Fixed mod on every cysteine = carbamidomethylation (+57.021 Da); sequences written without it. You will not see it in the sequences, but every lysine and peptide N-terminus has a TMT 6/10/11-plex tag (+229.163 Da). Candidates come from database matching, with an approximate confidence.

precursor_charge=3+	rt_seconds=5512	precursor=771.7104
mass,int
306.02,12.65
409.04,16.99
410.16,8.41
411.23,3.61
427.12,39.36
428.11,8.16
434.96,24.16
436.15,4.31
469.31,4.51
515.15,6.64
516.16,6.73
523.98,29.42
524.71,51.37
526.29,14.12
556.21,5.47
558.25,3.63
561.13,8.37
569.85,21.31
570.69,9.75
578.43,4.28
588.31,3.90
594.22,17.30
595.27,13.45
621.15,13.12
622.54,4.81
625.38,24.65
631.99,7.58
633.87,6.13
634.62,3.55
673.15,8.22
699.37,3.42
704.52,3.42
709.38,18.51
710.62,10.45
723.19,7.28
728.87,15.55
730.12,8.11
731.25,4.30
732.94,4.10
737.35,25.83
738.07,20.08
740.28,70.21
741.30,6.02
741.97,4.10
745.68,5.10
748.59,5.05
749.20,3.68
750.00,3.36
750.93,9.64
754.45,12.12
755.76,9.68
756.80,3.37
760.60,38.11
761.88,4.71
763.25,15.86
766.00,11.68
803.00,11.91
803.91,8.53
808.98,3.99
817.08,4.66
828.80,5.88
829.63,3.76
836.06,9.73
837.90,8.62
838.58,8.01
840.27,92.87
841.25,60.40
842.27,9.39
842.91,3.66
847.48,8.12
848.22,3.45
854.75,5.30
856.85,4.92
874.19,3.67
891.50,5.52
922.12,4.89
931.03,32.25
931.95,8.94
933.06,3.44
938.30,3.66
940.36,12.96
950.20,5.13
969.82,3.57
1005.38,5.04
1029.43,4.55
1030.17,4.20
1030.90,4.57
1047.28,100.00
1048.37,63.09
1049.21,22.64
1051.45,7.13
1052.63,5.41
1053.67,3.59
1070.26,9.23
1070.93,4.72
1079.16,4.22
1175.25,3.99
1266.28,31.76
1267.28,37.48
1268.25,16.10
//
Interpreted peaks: 306.02 = y2 +MR, 434.96 = y3 +E, 621.15 = y5 +SV, 749.20 = y6 +Q, 836.06 = y7 +S, 950.20 = y8 +N, 1047.28 = y9 +P, 524.71 = y9^2, 1175.25 = y10 +Q, 588.31 = y10^2, 737.35 = y13^2 +PNS, 803.00 = y14^2 +M, 594.22 = b4, 709.38 = b5 +D, 840.27 = b6 +M, 1051.45 = b8 +PN, 569.85 = b9^2 +S, 1266.28 = b10 +Q, 1070.26 = b18^2, 673.15 = b11-H2O^2, 837.90 = b14-H2O^2, 931.03 = b16-H2O^2, 436.15 = y3 iso1, 841.25 = b6 iso1, 1048.37 = y9 iso1, 1052.63 = b8 iso1
Peptide: GPPIDMPNSQPNSQSVEMR
ID confidence: 0.99
Other candidates: none
Modifications: only the fixed ones
Error: +0.1 ppm
Cleavages seen: 13 of 18

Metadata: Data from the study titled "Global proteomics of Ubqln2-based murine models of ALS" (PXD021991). Species in the dataset: Homo sapiens and Mus musculus. The study asks how loss or mutation of the proteasome shuttle UBQLN2, linked to familial ALS/FTD, changes the proteome of mouse neural tissue. This dataset is one TMT10-plex of hippocampus from Ubqln2 knockout and wild-type littermate male mice. It was split into 12 high-pH reversed-phase fractions, each analysed by SPS-MS3. Sample conditions: material: hippocampus; tmt channels: Ubqln2 knockout and wild type littermates mixed; method: TMT10-plex SPS-MS3, Orbitrap Fusion; fraction: 12. The sample was digested using trypsin. Fragmentation was carried out by CID. Expect fragment mass errors of up to 0.5 m/z.